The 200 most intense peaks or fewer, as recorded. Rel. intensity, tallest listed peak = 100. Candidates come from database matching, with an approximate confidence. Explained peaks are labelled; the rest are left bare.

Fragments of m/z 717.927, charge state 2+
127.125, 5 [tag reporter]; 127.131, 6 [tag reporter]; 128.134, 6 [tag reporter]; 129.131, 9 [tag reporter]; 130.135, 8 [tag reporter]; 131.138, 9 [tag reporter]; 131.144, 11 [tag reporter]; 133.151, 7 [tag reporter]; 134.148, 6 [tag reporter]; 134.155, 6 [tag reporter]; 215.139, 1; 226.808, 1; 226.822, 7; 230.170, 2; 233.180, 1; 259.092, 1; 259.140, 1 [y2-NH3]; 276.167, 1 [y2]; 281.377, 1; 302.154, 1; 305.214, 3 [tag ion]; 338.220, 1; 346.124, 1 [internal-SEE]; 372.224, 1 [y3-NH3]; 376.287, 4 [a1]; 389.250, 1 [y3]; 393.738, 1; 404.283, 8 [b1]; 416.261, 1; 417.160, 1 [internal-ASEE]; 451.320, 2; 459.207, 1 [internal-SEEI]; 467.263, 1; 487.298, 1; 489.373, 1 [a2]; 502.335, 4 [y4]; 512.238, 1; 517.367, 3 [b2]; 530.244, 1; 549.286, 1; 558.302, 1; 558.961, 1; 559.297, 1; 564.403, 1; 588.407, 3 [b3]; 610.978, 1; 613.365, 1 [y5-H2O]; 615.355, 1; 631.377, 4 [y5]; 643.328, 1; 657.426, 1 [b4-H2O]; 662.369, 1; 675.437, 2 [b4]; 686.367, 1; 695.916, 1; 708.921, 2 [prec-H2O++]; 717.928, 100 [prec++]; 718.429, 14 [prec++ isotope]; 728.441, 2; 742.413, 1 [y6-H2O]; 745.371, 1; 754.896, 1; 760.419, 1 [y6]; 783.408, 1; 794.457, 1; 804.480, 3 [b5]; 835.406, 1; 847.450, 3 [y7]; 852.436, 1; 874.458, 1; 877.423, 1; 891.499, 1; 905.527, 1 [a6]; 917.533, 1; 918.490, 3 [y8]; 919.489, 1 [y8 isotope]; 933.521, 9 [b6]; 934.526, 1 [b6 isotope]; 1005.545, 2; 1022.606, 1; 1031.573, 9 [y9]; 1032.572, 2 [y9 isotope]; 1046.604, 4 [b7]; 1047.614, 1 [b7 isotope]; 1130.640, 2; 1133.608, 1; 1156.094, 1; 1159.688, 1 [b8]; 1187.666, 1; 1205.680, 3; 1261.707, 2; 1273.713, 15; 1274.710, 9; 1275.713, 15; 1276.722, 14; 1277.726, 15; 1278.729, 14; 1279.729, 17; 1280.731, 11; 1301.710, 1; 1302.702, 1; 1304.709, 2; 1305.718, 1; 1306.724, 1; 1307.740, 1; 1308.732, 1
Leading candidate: (tmtpro)-VLASEEILTR
Confidence: very strong
Mods: a TMTpro tag on the N-terminus
Explained intensity: 62%
Backbone bonds with an ion: 8 of 9
Organism: Bdellovibrio bacteriovorus

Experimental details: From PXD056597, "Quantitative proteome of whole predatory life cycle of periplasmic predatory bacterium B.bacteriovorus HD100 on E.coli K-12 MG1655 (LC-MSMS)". The analysed material came from Bdellovibrio bacteriovorus HD100. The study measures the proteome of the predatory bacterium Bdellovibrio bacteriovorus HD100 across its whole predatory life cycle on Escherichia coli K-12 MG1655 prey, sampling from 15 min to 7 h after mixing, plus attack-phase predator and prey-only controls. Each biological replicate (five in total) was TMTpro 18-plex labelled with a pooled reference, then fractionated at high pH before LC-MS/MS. Experimental condition: strain: HD100 and K-12 MG1655; material: cell pellet; genotype: wild type; medium: Ca/HEPES buffer. The peptides result from digestion with trypsin. Data acquired on Orbitrap Fusion Lumos.